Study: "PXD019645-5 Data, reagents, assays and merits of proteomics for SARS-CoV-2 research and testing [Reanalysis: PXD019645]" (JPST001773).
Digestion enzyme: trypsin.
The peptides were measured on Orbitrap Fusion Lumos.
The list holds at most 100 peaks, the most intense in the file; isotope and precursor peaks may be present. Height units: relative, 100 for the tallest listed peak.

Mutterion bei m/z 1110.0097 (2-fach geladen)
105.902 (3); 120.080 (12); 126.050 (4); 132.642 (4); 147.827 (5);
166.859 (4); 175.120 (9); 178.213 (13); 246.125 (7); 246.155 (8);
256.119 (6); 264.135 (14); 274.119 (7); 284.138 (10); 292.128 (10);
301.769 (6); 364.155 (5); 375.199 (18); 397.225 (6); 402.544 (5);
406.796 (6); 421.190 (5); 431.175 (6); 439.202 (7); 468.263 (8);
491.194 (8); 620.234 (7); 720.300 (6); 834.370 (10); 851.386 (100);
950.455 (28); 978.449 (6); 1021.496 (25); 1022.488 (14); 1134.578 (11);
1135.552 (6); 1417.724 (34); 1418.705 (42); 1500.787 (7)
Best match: QYFSEM(+15.99)PWLAVPYTDEAR - secure, 99%
Chemical formula: C102H143N23O31S
Mass error: +0.3 ppm
Share of listed intensity explained: 67%
Cleavages seen: 10 of 17
Neutral mass: 2218.005 Da
Annotated peaks: F immonium (120.080), y1+ (175.120), y2+ (246.155), a2+ (264.135), b2-H2O+ (274.119), int PW (284.138), b2+ (292.128), y3+ (375.199), int PWL (397.225), b3-H2O+ (421.190), int M(+15.99)PW (431.175), b3+ (439.202), int PWLA (468.263), y7-NH3+ (834.370), y7+ (851.386), y8+ (950.455), y9+ (1021.496), y10+ (1134.578), y12+ (1417.724)